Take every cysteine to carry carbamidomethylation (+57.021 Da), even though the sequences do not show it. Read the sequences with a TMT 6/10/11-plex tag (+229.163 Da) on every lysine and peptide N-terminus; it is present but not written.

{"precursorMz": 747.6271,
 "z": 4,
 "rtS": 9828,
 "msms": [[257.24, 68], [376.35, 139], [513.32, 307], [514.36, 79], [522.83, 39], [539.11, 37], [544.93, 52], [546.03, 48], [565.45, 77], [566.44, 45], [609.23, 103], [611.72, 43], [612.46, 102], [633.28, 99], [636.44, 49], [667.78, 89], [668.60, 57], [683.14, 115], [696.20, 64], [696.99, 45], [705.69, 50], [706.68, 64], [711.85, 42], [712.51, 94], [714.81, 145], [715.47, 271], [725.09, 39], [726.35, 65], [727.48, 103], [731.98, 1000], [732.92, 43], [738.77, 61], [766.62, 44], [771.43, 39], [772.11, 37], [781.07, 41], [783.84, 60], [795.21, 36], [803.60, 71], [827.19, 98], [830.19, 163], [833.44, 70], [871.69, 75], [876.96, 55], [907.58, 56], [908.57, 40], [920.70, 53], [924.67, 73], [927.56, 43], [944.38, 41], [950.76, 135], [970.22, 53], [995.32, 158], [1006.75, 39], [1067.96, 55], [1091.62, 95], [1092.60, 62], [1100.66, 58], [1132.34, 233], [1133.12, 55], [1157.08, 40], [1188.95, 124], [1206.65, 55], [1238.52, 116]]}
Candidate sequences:
- ICSWSLDMLSHPQDSM[+15.9949]ELVHK, 0.99
Modifications: oxidation on M16
Formula: C124[13C]8H209N31[15N]2O39S3
Calculated mass: 2986.4757 Da
Matched intensity: 30%
Bond coverage: 9 of 20
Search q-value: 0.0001
Protein: Cytoplasmic dynein 1 intermediate chain 2 (DYNC1I2, Q13409)
Protein positions: 407-427
Taxon: Homo sapiens
Residues the ladder does not order: I1-L6, M8-L9, S10-H11, P12-D14, S15-E17
Identified fragments:
376.35,y1
513.32,y2
612.46,y3
714.81,y10++
827.19,y12++
633.28,y14+++
1006.75,y15++
1091.62,b7
950.76,b14++
1132.34,b17++
1188.95,b18++
1238.52,b19++
514.36,y2 iso1
1092.60,b7 iso1

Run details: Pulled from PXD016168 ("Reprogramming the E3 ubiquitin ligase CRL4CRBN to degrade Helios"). The sample derives from Homo sapiens. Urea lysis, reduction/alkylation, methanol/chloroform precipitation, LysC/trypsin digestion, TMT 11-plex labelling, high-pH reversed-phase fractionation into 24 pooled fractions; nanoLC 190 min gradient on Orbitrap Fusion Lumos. Recorded for this sample: run type: fraction series; strain: Jurkat; material: cells; health: T-cell acute lymphoblastic leukemia cell line; time: 4 hours; tmt channels: vehicle (DMSO) x3, ALV1 1 µM, ALV2 1 µM; fraction: 14. Protease: trypsin. Spectra from Orbitrap Fusion Lumos, fragmentation method CID. Low-resolution MS/MS; allow 0.5 m/z on fragment masses.